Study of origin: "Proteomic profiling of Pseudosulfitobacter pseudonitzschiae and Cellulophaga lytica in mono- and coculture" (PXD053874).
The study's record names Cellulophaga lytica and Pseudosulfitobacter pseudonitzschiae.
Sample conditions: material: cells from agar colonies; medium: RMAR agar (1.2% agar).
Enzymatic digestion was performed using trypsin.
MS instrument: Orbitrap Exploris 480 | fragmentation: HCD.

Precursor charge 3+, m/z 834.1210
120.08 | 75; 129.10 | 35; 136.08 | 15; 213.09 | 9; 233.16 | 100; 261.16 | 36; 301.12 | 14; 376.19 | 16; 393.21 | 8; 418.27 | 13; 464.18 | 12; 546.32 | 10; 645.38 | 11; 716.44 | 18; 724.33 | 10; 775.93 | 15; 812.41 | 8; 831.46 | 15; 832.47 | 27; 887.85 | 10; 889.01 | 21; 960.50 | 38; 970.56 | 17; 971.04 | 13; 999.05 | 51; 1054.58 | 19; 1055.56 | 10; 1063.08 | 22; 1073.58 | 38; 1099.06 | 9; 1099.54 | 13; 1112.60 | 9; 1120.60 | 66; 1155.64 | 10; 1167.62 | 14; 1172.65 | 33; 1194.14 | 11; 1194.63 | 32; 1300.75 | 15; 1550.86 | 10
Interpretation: LFDQGYILSYKVIEDAVQGTIK
Assignment confidence: 99%
Mods: none | Monoisotopic mass: 2499.3261 Da | Explained intensity: 86% | Protein: Small ribosomal subunit protein uS8 (rpsH, F0RF06) | Observed mass: 2499.341 Da | Specificity: one end was not made by the enzyme | Stretches of unproven order: S9-Y10, G19-K22
Peaks accounted for: imm(F) 120.08 | y1-H2O 129.10 | imm(Y) 136.08 | a2 233.16 | b2 261.16 | internal DQG 301.12 | b3 376.19 | y4 418.27 | internal DQGY 464.18 | y5 546.32 | y6 645.38 | y7 716.44 | b6 724.33 | y14++ 775.93 | y8 831.46 | y15++ 832.47 | y16++ 889.01 | y9 960.50 | y17++ 970.56 | y18++ 999.05 | y19-NH3++ 1054.58 | y10-H2O 1055.56 | y19++ 1063.08 | y10 1073.58 | y20++ 1120.60 | y11-NH3 1155.64 | y11 1172.65 | y21++ 1194.14 | y12 1300.75 | y14 1550.86